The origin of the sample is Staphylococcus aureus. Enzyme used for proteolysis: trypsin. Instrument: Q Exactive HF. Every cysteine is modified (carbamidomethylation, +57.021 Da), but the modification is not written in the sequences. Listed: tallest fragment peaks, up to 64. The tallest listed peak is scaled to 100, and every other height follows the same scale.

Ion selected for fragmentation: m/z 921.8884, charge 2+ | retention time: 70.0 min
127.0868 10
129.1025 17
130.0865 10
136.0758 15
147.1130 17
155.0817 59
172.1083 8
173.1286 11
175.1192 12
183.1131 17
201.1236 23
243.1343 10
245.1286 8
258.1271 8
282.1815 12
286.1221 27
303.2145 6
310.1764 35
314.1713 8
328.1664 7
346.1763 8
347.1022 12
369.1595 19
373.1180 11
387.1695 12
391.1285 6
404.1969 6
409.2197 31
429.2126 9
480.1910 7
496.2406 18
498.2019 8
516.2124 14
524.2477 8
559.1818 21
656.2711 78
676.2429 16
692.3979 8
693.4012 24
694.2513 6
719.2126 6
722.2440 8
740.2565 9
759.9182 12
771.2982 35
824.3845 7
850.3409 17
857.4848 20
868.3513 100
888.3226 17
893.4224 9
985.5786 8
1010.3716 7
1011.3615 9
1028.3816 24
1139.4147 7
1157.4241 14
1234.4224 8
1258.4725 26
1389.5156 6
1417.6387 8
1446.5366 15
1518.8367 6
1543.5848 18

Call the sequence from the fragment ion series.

The 2+ precursor at m/z 921.8884 corresponds to a neutral mass of 1841.762 Da.

Here is the y series, read from the C-terminus and starting from water plus a proton (19.018):
y1 147.1130: +128.0952 = K
y2 310.1764: +163.0634 = Y
y? 496.2406: +186.0642 = a gap that fits W, or A + D, or E + G (order open)
y? 656.2711: +160.0305 = C(+57.02)
y? 771.2982: +115.0271 = maybe D
y? 868.3513: +97.0531 = P
y? 1028.3816: +160.0303 = C(+57.02)
y? 1157.4241: +129.0425 = E
y? 1258.4725: +101.0484 = T
y? 1389.5156: +131.0431 = M
y? 1446.5366: +57.0210 = G
y? 1543.5848: +97.0482 = P
Remainder from the last y ion to MH+: 299.18 = an open gap

These steps get as far as <gap 299.18>PGMTECP<gap 115.0271>C<gap 186.0642>YK, leaving the gaps open.

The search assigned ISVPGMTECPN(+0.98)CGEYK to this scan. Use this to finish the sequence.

ISV accounts for the 299.18 gap (calc. 299.185).
N(+0.98) accounts for the 115.0271 gap (calc. 115.027).
GE accounts for the 186.0642 gap (calc. 186.064).
Total: 1841.763 Da calculated, 1841.762 Da from the precursor.

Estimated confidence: almost certain, 99%
Peak labels:
internal-PG-CO 127.0868
y1-H2O 129.1025
y1-NH3 130.0865
imm(Y) 136.0758
y1 147.1130
internal-PG 155.0817
a2 173.1286
b2-H2O 183.1131
b2 201.1236
b3-H2O 282.1815
internal-PGM 286.1221
y2 310.1764
internal-CGE 347.1022
internal-CPN(+0.98) 373.1180
internal-PGMT 387.1695
internal-TEC 391.1285
y4 496.2406
internal-PGMTE 516.2124
internal-PN(+0.98)CGE 559.1818
y5 656.2711
internal-PGMTEC 676.2429
internal-PN(+0.98)CGEY 722.2440
y6 771.2982
y7-H2O 850.3409
y7 868.3513
y8-H2O 1010.3716
y8-NH3 1011.3615
y8 1028.3816
y9-H2O 1139.4147
y9 1157.4241
y10 1258.4725
y11 1389.5156
y12 1446.5366
y13 1543.5848